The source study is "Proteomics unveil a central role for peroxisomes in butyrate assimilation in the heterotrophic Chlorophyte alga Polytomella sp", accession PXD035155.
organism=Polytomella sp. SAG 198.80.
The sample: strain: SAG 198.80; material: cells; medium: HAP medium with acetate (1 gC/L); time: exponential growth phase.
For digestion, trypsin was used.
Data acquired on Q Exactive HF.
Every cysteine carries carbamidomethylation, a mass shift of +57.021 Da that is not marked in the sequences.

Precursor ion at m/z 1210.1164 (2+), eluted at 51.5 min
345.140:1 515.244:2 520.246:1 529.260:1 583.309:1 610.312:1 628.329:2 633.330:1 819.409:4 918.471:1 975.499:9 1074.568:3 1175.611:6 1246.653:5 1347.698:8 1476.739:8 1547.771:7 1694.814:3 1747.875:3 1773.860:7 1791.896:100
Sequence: VATENIPFAETATVGVWINSGSR - 99%
Modifications: none; Chemical formula: C107H167N29O35; Calculated mass: 2418.2179 Da; Precursor mass error: +0.1 ppm; Explained intensity: 91%; Bonds covered: 13 of 22; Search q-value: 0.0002; Measured neutral mass: 2418.218 Da; Order taken from the database: V1-N5, P7-F8, N19-R23
Peaks accounted for:
m/z 345.140: internal TEN
m/z 515.244: b5
m/z 520.246: y5
m/z 610.312: b6-H2O
m/z 628.329: b6
m/z 633.330: y6
m/z 819.409: y7
m/z 918.471: y8
m/z 975.499: y9
m/z 1074.568: y10
m/z 1175.611: y11
m/z 1246.653: y12
m/z 1347.698: y13
m/z 1476.739: y14
m/z 1547.771: y15
m/z 1791.896: y17